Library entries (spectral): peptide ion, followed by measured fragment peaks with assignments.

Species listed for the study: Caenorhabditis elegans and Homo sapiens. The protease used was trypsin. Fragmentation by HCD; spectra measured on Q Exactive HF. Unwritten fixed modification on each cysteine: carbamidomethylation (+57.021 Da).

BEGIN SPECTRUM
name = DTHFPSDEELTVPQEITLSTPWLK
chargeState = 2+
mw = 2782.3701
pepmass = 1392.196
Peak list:
> 226.119 5 "internal-PQ",
> 239.114 4 "internal-TH",
> 256.145 7 "internal-PW-28",
> 257.140 6 "internal-HF-28",
> 260.197 9 "y2",
> 284.139 19 "internal-PW",
> 285.135 9 "internal-HF",
> 292.104 8,
> 300.119 3 "internal-PSD",
> 310.115 18,
> 318.120 7,
> 336.130 24 "b3-18",
> 354.141 100 "b3",
> 355.158 14 "internal-PQE",
> 386.182 6 "internal-THF",
> 397.223 10 "internal-PWL",
> 414.177 4,
> 429.161 5 "internal-PSDE",
> 446.276 4 "y3",
> 468.246 11 "internal-PQEI",
> 473.214 22 "a4",
> 483.199 3 "b4-18",
> 501.209 49 "b4",
> 543.329 56 "y4",
> 551.281 9,
> 558.205 10 "internal-PSDEE",
> 569.294 6 "internal-PQEIT",
> 644.379 11 "y5",
> 664.365 5,
> 671.289 8 "internal-PSDEEL",
> 682.378 5 "internal-PQEITL",
> 731.410 15 "y6",
> 751.397 3,
> 754.326 12,
> 772.336 5,
> 800.321 8 "b7",
> 834.437 5,
> 844.496 6 "y7",
> 852.447 4,
> 853.395 11,
> 871.405 6,
> 901.381 3,
> 929.364 5 "b8",
> 945.542 13 "y8",
> 1058.405 10 "b9",
> 1058.631 5 "y9",
> 1171.491 11 "b10",
> 1187.671 3 "y10",
> 1228.521 3,
> 1254.527 16 "b11-18",
> 1272.539 10 "b11",
> 1327.580 4,
> 1343.615 3 "a12",
> 1353.597 27 "b12-18",
> 1371.606 23 "b12",
> 1394.767 4 "y12-18",
> 1412.779 70 "y12",
> 1511.853 8 "y13",
> 1612.896 9 "y14",
> 1725.938 4,
> 1855.029 3 "y16",
> 1984.069 3 "y17",
> 2265.192 3,
> 2283.177 24 "y20"
END SPECTRUM
Probability: 0.99

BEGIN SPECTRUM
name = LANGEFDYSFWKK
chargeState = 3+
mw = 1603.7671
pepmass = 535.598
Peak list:
> 112.087 5,
> 115.087 6,
> 119.082 10,
> 120.081 100 "imm. F",
> 129.103 55 "y1-18",
> 130.065 9,
> 130.086 27 "y1-17",
> 136.065 6,
> 136.076 70 "imm. Y",
> 141.065 10,
> 144.077 9 "internal-NG-28",
> 147.113 49 "y1",
> 157.134 62 "a2",
> 158.092 6 "internal-AN-28",
> 159.076 9 "internal-GE-28",
> 159.092 33 "imm. W",
> 169.060 9 "internal-GE-18",
> 169.097 6,
> 169.134 5,
> 170.060 6,
> 172.072 21 "internal-NG",
> 175.119 17,
> 183.149 9,
> 185.129 28 "b2",
> 185.165 6,
> 186.088 14 "internal-AN",
> 187.071 10 "internal-GE",
> 187.107 6,
> 187.145 5,
> 195.077 7,
> 197.128 11,
> 199.108 8,
> 199.181 8,
> 201.123 9,
> 212.104 6,
> 213.087 6,
> 215.139 16,
> 226.119 5,
> 230.113 12,
> 235.106 8 "internal-SF",
> 243.108 8 "internal-ANG",
> 244.166 8,
> 255.144 9,
> 260.197 7,
> 263.102 11 "internal-FD",
> 272.172 8,
> 275.207 19 "y2",
> 284.087 11,
> 298.155 15,
> 301.115 24 "internal-NGE",
> 315.180 13 "internal-WK",
> 327.131 9,
> 355.125 6,
> 461.285 13 "y3",
> 495.183 6,
> 542.294 10,
> 559.298 10,
> 608.349 9 "y4",
> 695.387 23 "y5",
> 727.400 5,
> 840.494 8,
> 858.456 18 "y6",
> 973.486 16 "y7",
> 1120.540 14 "y8"
END SPECTRUM
Probability: 0.99